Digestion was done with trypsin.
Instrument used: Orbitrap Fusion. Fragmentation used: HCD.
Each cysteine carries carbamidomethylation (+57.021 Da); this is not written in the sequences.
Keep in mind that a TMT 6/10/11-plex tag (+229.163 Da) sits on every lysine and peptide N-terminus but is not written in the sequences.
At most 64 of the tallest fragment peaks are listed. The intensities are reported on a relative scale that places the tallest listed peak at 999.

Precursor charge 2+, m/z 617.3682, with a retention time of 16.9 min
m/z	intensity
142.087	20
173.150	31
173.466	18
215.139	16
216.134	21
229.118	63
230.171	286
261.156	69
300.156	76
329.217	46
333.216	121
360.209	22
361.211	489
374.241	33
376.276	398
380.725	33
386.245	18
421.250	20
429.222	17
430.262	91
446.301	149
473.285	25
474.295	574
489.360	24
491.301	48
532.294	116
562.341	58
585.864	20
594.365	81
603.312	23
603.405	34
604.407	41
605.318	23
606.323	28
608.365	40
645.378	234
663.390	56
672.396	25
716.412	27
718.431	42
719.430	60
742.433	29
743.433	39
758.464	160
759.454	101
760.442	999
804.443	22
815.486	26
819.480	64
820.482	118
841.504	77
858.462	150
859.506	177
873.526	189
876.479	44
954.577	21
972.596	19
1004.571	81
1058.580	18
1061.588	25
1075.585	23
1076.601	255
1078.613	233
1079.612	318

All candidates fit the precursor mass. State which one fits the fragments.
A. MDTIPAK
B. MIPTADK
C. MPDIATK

Chosen: B (MIPTADK). Matched b and y fragment ions: 4 for A, 12 for B and 4 for C.

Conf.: firm, 99%
Ions assigned: 376.276 -> y1 | 491.301 -> y2 | 562.341 -> y3 | 663.390 -> y4 | 760.442 -> y5 | 380.725 -> y5²⁺ | 873.526 -> y6 | 361.211 -> b1 | 474.295 -> b2 | 672.396 -> b4 | 743.433 -> b5 | 858.462 -> b6 | 645.378 -> y4-H2O | 742.433 -> y5-H2O | 333.216 -> a1 | 446.301 -> a2 | 608.365 -> prec-H2O²⁺ | 230.171 -> tag ion